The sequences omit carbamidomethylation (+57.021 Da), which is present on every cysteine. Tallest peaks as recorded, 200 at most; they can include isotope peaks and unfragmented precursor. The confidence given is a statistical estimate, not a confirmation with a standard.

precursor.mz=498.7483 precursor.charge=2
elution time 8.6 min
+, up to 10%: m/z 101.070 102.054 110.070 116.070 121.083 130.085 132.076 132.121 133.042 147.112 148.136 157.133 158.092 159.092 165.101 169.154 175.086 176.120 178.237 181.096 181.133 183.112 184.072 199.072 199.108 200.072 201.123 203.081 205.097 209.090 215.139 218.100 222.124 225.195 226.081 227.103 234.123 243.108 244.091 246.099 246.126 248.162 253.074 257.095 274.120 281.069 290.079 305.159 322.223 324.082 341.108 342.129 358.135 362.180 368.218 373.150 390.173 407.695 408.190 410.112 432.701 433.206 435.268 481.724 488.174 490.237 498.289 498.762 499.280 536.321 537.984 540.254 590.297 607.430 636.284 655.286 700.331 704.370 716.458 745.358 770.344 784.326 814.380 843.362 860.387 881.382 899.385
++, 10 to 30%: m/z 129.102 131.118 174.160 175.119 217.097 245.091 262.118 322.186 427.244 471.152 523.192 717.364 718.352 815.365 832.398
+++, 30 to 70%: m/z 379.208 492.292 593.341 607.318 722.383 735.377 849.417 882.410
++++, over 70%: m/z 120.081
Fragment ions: 175.119 -> y1 +R, 322.186 -> y2 +F, 379.208 -> y3 +G, 492.292 -> y4 +L, 607.318 -> y5 +D, 735.377 -> y6 +Q, 849.417 -> y7 +N, 262.118 -> b2 +FN, 390.173 -> b3 +Q, 158.092 -> y1-NH3, 305.159 -> y2-NH3, 590.297 -> y5-NH3, 717.364 -> y6-H2O, 718.352 -> y6-NH3, 832.398 -> y7-NH3, 245.091 -> b2-NH3, 373.150 -> b3-NH3, 488.174 -> b4-NH3, 234.123 -> a2, 362.180 -> a3, 490.237 -> precursor-NH3 2+, 205.097 -> int(GF), 243.108 -> int(NQ), 244.091 -> int(QD), 358.135 -> int(NQD), 433.206 -> int(DLGF), 101.070 -> Q immonium, 120.081 -> F immonium, 121.083 -> F immonium isotope, 176.120 -> y1 isotope
Peptide: FNQDLGFR
Confidence: firm
Elemental formula: C45H65N13O13; Precursor error: -0.4 ppm; Intensity explained: 52%; Bond coverage: 7 of 7; Neutral mass: 995.482 Da; Stretches of unproven order: none
Probably co-isolated: LCEGTLFR [z=2] - 274.120 -> b2, 435.268 -> y3, 536.321 -> y4, 593.341 -> y5, 722.383 -> y6, 882.410 -> y7

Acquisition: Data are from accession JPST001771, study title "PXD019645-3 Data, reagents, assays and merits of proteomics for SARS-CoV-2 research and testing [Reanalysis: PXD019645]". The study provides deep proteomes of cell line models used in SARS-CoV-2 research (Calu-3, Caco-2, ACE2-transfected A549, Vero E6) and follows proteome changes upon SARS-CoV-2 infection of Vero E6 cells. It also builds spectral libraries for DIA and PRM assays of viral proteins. The peptides come from proteins digested with trypsin. The data come from Orbitrap Fusion Lumos.